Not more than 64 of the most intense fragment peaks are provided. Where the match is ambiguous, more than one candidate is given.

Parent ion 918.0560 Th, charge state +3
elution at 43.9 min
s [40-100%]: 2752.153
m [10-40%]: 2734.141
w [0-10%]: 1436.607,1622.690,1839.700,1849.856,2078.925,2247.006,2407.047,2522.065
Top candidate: ETDC(cam)PAGGDKVWHEC(cam)DYLQQTDK
Assignment confidence: 90%
Molecular formula: C115H170N32O43S2; Calculated mass: 2751.1541 Da; Mass error: -2.9 ppm; Share of listed intensity explained: 90%; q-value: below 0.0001; Neutral mass: 2751.146 Da
Fragment assignments:
mz,ion
1436.607,y11
1622.690,y12
1839.700,b16-H2O
1849.856,y14
2078.925,y17
2247.006,y19
2407.047,y20
2522.065,y21
2752.153,p

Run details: Protein digestion was performed with trypsin. The measurements were made on timsTOF Pro.